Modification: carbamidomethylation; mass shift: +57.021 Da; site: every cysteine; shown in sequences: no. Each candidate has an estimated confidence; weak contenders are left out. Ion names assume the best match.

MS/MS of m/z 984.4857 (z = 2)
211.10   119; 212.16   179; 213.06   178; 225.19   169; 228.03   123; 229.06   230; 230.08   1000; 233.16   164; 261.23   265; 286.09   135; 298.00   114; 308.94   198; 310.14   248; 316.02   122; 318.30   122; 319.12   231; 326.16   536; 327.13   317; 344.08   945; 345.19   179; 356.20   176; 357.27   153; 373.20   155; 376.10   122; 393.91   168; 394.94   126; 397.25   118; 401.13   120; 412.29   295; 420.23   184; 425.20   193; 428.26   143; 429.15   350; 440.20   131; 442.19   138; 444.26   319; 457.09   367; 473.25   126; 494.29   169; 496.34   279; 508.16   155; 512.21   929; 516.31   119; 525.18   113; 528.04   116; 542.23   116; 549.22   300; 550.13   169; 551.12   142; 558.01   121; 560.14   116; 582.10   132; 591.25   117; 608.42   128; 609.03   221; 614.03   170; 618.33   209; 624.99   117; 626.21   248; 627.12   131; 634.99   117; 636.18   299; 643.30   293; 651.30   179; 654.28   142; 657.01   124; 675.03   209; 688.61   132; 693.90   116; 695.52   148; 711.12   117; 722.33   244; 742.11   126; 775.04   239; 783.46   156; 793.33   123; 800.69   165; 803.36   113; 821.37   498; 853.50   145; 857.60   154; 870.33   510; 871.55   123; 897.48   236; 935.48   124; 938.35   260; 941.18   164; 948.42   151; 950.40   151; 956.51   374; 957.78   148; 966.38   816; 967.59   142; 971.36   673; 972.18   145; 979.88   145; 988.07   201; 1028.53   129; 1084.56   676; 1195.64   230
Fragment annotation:
ion	m/z
y3 +TAK	319.12
y4 +T	420.23
y5 +E	549.22
y6 +S	636.18
y7 +F	783.46
y8 +S	870.33
y9 +T	971.36
y10 +I	1084.56
b2 +DN	230.08
b3 +N	344.08
b4 +I	457.09
b6 +GE	643.30
b2-H2O	212.16
b3-H2O	326.16
b4-NH3	440.20
b6-NH3	626.21
a3	316.02
a4	429.15
b6-NH3 M+1	627.12
y9 M+1	972.18
Potential peptides:
1. DNNIGEIQITSFSETTAK 0.99
Monoisotopic mass: 1966.9484 Da
Mass error: +4.3 ppm
Share of listed intensity explained: 33%
Cleavages seen: 12 of 17
Protein match: Carboxy-terminal processing protease CtpA (ctpA, O34666)
Residues: 199-216
Precursor neutral mass: 1966.957 Da
Order not shown by the fragments: D1-N2, G5-E6, I7-Q8, T16-K18

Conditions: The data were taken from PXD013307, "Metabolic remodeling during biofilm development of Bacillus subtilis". Taxonomy: Bacillus subtilis subsp. subtilis NCIB 3610 = ATCC 6051 = DSM 10. Experimental condition: strain: NCIB 3610; material: pellicle biofilm cells; time: 32 h. Proteolytic enzyme: trypsin. The experiment used HCD for fragmentation. Fragments were measured at unit resolution, so match them within 0.5 m/z.